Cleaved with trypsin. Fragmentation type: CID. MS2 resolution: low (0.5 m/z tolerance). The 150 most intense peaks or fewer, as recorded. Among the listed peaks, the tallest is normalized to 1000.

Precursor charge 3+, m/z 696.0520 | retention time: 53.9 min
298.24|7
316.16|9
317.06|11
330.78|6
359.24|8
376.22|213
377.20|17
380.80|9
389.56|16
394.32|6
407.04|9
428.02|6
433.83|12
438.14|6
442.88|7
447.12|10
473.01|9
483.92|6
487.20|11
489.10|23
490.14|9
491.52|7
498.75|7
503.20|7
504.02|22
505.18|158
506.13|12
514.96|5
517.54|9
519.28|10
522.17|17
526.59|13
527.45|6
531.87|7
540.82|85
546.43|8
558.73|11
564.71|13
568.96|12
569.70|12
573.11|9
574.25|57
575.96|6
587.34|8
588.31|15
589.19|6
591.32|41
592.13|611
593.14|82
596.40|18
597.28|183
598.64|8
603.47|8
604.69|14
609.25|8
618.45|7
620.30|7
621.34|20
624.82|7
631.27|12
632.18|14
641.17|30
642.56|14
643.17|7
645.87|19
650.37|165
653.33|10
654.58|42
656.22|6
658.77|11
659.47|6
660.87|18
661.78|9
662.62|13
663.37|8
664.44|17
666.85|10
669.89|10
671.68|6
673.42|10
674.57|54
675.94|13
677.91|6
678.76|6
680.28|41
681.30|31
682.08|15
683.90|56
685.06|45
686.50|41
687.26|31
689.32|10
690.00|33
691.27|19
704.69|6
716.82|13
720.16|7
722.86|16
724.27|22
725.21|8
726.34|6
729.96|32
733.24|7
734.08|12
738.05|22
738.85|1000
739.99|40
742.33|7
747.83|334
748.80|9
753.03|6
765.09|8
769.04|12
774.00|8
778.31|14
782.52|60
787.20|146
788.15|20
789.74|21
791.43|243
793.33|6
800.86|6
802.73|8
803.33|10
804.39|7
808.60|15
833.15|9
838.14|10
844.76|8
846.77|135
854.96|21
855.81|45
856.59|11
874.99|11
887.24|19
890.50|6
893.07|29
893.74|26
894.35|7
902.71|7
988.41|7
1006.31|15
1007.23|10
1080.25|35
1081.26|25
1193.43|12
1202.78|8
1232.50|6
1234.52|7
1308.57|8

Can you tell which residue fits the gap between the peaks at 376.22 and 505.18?
With a residue mass of 129.04, glutamate (E) matches the gap of 128.96.

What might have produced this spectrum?
(tmt)-SPTGNTPPVIDSVSEK(tmt)
Conf.: 99%

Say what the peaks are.
m/z 376.22: y1+
m/z 377.20: y1+ isotope
m/z 505.18: y2+
m/z 506.13: y2+ isotope
m/z 540.82: b9++
m/z 574.25: y3-H2O+
m/z 592.13: y3+
m/z 593.14: y3+ isotope
m/z 597.28: b10++
m/z 641.17: y10-H2O++
m/z 650.37: y10++
m/z 738.85: b13-H2O++
m/z 747.83: b13++
m/z 787.20: b6+
m/z 788.15: b6+ isotope
m/z 791.43: b14++
m/z 846.77: b15-H2O++
m/z 855.81: b15++
m/z 1080.25: b9+
m/z 1081.26: b9+ isotope

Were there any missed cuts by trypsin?
No missed cleavages.

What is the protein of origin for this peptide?
Adenomatous polyposis coli protein (Apc, Q61315), residues 2674 to 2689.

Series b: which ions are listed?
b6, b9, b10, b13, b14 and b15.